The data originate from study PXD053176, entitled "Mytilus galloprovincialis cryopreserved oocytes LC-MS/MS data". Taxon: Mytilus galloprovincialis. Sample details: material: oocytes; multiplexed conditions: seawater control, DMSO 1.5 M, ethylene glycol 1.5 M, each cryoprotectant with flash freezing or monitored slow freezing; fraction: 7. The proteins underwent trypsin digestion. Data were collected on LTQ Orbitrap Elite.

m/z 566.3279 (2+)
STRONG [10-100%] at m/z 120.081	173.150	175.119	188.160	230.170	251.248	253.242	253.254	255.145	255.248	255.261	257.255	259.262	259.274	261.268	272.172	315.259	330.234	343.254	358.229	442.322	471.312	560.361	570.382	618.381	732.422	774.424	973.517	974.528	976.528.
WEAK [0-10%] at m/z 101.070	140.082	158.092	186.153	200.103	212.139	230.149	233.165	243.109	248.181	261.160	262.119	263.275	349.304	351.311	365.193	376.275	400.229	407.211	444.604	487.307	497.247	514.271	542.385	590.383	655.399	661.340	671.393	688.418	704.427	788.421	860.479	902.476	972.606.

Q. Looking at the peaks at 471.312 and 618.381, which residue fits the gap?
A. The difference is 147.069, which corresponds to phenylalanine (F), residue mass 147.068.

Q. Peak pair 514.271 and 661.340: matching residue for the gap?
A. The peaks are 147.069 apart, matching phenylalanine (F) with residue mass 147.068.

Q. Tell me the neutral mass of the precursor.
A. 1130.641 Da; that is (m/z − 1.00728) times 2.

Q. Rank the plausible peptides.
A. [+229.1629]-QLFNQPR [very strong]

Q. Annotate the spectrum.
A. 230.17 [tag ion], 471.31 [b2], 358.23 [b1], 255.15 [y2-NH3], 732.42 [b4], 272.17 [y2], 618.38 [b3], 120.08 [immonium F], 175.12 [y1], 330.23 [a1], 774.42 [y6], 158.09 [y1-NH3], 661.34 [y5], 860.48 [b5], 101.07 [immonium Q], 497.25 [y4-NH3], 514.27 [y4], 590.38 [a3], 400.23 [y3], 704.43 [a4]